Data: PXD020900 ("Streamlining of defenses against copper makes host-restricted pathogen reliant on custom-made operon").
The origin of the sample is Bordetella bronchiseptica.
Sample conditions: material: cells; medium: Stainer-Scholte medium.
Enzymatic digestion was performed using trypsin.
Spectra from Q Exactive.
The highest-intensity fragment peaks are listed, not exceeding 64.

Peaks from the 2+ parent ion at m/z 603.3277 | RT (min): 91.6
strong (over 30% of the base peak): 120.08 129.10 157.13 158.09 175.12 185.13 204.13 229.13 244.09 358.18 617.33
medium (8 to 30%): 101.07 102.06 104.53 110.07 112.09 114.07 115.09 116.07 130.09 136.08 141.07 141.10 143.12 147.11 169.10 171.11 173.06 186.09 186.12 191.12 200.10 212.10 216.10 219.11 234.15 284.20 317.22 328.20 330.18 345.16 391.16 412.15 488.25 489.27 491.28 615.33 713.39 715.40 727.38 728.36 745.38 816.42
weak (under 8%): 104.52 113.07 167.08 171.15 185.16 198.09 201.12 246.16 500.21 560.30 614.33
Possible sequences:
1) ALVANM[+15.9949]VTGVSK: 0.90
Calculated mass: 1204.6486 Da | Mass error: -6.4 ppm | Protein: Large ribosomal subunit protein uL6 (rplF, Q7WRA8) | Organism: Bordetella bronchiseptica | Observed mass: 1204.641 Da | Order taken from the database: A1-L2, A4-V7, G9-V10
Peak annotations: y1-H2O at 129.10 | y1-NH3 at 130.09 | y1 at 147.11 | a2 at 157.13 | b2 at 185.13 | y2 at 234.15 | b3 at 284.20 | y5 at 491.28 | b8 at 816.42